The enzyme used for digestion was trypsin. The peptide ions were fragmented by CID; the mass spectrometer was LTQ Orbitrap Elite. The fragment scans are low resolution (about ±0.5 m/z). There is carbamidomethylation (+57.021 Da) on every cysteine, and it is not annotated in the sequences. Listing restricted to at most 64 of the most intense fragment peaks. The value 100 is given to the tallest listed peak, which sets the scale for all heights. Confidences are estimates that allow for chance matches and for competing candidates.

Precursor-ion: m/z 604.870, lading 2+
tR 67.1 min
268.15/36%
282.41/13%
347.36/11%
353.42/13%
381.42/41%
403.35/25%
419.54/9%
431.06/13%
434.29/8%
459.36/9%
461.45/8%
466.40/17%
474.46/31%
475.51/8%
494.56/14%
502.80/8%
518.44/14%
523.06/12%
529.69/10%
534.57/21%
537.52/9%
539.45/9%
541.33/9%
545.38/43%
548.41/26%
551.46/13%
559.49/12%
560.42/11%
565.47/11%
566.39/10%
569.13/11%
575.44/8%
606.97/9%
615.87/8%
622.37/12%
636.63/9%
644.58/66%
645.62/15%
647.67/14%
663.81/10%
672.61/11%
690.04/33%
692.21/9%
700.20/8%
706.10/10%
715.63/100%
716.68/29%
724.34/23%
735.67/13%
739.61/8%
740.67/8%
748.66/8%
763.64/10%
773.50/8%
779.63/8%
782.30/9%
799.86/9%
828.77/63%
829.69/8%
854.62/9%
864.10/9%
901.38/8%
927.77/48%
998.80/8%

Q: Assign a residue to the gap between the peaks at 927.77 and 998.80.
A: Measured gap 71.03 versus residue mass 71.04: a match to alanine (A).

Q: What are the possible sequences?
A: LPAVLAVAALDR, confident

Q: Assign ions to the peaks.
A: y3+ (403.35); y4+ (474.46); y5+ (545.38); y6+ (644.58); y7+ (715.63); y8+ (828.77); y9+ (927.77); y10+ (998.80); b3+ (282.41); b4+ (381.42); b5+ (494.56); b6+ (565.47); b8+ (735.67); a4+ (353.42); y4+ M+1 (475.51); y6+ M+1 (645.62); y7+ M+1 (716.68); y8+ M+1 (829.69)

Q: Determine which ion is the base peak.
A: m/z 715.63 is due to y7+, that is, the last 7 residues (AVAALDR), charge 1+.

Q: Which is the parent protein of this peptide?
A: Uncharacterized protein, isoform H (Dmel\CG7518, Q9VG05), residues 1000 to 1011.

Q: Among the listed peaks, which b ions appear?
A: b3, b4, b5, b6 and b8.

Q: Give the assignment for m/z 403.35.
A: m/z 403.35: y3+, the last 3 residues (LDR), charge 1+.